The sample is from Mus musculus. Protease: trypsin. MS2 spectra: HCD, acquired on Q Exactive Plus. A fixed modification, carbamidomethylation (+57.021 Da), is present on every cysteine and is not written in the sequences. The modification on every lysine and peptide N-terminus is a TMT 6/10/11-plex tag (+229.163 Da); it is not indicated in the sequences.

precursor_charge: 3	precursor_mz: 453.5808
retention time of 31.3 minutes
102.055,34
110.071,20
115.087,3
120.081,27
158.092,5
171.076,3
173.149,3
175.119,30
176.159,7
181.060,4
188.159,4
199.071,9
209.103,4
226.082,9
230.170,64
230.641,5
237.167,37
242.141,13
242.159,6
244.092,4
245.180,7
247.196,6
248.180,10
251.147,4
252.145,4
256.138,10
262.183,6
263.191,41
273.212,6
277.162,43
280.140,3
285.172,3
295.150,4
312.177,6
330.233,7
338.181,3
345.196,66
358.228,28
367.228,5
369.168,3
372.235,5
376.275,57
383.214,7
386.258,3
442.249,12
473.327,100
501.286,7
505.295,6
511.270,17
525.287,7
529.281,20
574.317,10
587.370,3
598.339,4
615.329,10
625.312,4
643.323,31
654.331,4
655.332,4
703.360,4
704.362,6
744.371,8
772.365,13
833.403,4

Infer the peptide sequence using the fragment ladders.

The uncharged mass of the precursor at m/z 453.5808 (3+) is 1357.721 Da.

Stepping through the y ions from the C-terminus, beginning from water plus a proton (19.018):
y1 376.275: +357.257 = K(+229.16)
y2 473.327: +97.052 = P
y3 587.370: +114.043 = N
Beyond the last y ion, up to the whole peptide (MH+): 771.36 = a stretch of undetermined residues

b ladder, read from the N-terminal end, beginning with a proton (1.007):
b1 345.196: +344.189 = D with the terminal +229.16
b2 442.249: +97.053 = P
b3 529.281: +87.032 = S
b4 643.323: +114.042 = N
b5 772.365: +129.042 = E
Gap from the last b ion to MH+ - H2O: 568.35 = a stretch of undetermined residues

The matched sequence, DPSNENPK, has a theoretical mass of 1357.724 Da.

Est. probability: 0.99
Assignments:
* 102.06 = E immonium
* 226.08 = internal NE-H2O
* 230.17 = tag ion
* 237.17 = y2^2
* 244.09 = internal NE
* 345.20 = b1
* 376.28 = y1
* 442.25 = b2
* 473.33 = y2
* 501.29 = a3
* 511.27 = b3-H2O
* 529.28 = b3
* 587.37 = y3
* 615.33 = a4
* 625.31 = b4-H2O
* 643.32 = b4
* 744.37 = a5
* 772.37 = b5